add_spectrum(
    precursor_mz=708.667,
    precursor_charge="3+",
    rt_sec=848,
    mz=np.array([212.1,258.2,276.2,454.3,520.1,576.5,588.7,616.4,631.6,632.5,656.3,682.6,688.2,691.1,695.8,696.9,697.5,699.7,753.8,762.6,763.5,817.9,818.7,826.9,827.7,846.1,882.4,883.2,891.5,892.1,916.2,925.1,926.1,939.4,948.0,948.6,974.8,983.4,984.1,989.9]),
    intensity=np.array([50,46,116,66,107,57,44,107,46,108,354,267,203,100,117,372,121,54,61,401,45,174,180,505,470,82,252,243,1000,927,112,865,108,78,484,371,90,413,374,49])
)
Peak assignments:
212.1,b_3-H2O
258.2,y_2-H2O
276.2,y_2
454.3,b_5-H2O
520.1,y_9++
576.5,y_10++
616.4,y_5
632.5,y_16+++
656.3,y_17+++
688.2,a_7
695.8,y_12-H2O++
762.6,y_13++
817.9,y_14-H2O++
826.9,y_14++
882.4,y_15-H2O++
891.5,y_15++
925.1,b_17++
948.0,y_16++
983.4,y_17++
Call: GTALEEDEQLGNNHPKDEK, high, 99%
Chemical formula: C87H138N26O36; Monoisotopic mass: 2122.9767 Da; Share of listed intensity explained: 56%; Backbone bonds with an ion: 9 of 18; Stretches of unproven order: G1-T2, D7-Q9, G11-H14, P15-D17, E18-K19

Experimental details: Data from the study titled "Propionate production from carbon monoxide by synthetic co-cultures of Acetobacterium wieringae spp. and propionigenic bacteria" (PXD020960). Species listed for the study: Acetobacterium wieringae and Anaerotignum neopropionicum DSM 3847. Conditions of this sample: strain: Acetobacterium wieringae strain JM + Anaerotignum neopropionicum DSM 3847; material: cell pellet; treatment: carbon monoxide with 20 mM acetate; medium: basal medium with 1 mM formate, 0.1 g/L yeast extract, 20 mM acetate, CO/N2/CO2 (50:30:20) headspace; time: day 4; extract: SDS lysate, in-gel trypsin digest; fraction: gel slice 2. Enzyme: trypsin. Fragmentation was carried out by CID, with LTQ Orbitrap as the instrument. Expect fragment mass errors of up to 0.5 m/z.